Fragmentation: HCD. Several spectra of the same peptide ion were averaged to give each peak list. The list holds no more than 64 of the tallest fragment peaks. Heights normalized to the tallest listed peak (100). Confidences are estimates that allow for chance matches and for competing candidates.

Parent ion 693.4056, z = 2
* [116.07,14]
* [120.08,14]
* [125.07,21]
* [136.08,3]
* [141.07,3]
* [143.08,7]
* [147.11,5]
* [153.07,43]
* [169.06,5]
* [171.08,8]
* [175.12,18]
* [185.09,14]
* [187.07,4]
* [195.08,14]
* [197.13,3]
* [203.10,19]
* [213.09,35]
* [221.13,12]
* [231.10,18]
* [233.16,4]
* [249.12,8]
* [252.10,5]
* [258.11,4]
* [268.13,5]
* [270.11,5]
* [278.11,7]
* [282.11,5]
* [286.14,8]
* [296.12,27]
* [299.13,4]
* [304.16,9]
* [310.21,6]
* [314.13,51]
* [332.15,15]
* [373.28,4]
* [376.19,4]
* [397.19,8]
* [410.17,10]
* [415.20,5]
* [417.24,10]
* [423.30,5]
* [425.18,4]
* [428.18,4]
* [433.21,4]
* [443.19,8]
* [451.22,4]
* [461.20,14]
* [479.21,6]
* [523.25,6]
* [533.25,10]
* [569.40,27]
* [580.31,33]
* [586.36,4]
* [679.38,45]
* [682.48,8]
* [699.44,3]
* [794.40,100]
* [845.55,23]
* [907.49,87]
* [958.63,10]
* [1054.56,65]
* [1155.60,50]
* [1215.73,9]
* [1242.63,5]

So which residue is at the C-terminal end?
Lysine, i.e. K.

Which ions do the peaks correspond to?
147.11: y1 +K, 373.28: y3 +LI, 569.40: y5 +PV, 682.48: y6 +I, 845.55: y7 +Y, 958.63: y8 +I, 1215.73: y10 +EQ, 171.08: b2 +[Acetyl]-GA, 428.18: b4 +EQ, 153.07: b2-H2O, 282.11: b3-H2O, 410.17: b4-H2O, 523.25: b5-H2O, 143.08: a2, 136.08: imm. Y

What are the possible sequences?
[Acetyl]-GAEQIYIPVLIK, probability 99%